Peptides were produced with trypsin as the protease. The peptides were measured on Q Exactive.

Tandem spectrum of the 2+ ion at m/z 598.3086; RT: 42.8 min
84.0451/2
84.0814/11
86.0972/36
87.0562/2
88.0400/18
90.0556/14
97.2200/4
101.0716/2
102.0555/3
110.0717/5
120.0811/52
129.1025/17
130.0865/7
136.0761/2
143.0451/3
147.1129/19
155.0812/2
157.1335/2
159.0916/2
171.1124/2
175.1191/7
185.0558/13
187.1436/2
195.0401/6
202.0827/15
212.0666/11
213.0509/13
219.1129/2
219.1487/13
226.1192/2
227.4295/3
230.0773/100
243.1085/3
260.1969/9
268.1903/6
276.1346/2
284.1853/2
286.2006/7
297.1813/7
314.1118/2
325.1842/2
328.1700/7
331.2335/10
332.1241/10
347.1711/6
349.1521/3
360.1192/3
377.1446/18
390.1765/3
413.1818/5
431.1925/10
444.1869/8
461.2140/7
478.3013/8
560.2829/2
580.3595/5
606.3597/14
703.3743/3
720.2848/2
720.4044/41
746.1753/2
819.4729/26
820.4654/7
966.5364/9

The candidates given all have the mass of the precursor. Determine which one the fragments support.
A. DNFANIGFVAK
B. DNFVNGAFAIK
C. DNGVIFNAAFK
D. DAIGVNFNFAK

Chosen: B (DNFVNGAFAIK). The matched b and y ions number 5 for A, 10 for B, 3 for C and 1 for D.

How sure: 99%
Marked peaks: b2 (230.0773), imm F (120.0811), y7 (720.4044), imm L/I (86.0972), y8 (819.4729), y1 (147.1129), a1 (88.0400), b3 (377.1446), y1-H2O (129.1025), a2 (202.0827), y6 (606.3597), b2-NH3 (213.0509), b2-H2O (212.0666), imm K-NH3 (84.0814), y3 (331.2335), y9 (966.5364), y2 (260.1969), y4 (478.3013), y1-NH3 (130.0865), GAFA internal (347.1711), NGA internal (243.1085), NGAF internal (390.1765), a3 (349.1521), b3-NH3 (360.1192), y7-NH3 (703.3743), imm N (87.0562), GAF internal (276.1346), AF internal (219.1129)